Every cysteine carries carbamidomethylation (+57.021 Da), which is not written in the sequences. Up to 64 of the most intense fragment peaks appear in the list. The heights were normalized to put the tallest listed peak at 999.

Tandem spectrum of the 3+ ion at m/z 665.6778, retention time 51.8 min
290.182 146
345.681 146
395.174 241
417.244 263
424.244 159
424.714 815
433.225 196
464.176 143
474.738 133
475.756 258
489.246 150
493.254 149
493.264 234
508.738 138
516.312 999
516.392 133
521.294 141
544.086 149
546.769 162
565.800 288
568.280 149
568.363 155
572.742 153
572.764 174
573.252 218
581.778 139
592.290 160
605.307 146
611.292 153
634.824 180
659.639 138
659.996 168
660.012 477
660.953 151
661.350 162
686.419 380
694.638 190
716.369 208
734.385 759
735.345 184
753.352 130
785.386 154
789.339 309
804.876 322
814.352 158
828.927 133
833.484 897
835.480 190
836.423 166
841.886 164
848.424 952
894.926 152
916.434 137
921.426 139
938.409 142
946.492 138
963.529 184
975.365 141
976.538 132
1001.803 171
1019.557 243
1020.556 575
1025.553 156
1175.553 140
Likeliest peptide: LGHPDTLNQGEFK(+42.01)ELVR - toss-up, 40%; alternatively other - toss-up, 60%
Neutral mass: 1994.012 Da
Interpreted peaks:
  516.312 y4+
  686.419 y5+
  833.484 y6+
  417.244 y6++
  1019.557 y8+
  734.385 b7+
  848.424 b8+
  424.714 b8++
  581.778 b11++
  804.876 b14++
  565.800 y9-NH3++
  716.369 b7-H2O+
  508.738 b10-NH3++
  572.764 b11-H2O++
  660.012 p-NH3+++

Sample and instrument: Taxon: Homo sapiens. Proteomic and phosphoproteomic profiling of esophagogastric junction adenocarcinoma tumors and paired normal adjacent tissues from patients. The design supports tumor versus normal adjacent tissue comparisons and comparison of proteomic subtypes among tumors. Conditions of this sample: material: esophagogastric junction tissue. Proteolysis was carried out with trypsin. Acquisition was done on autoflex.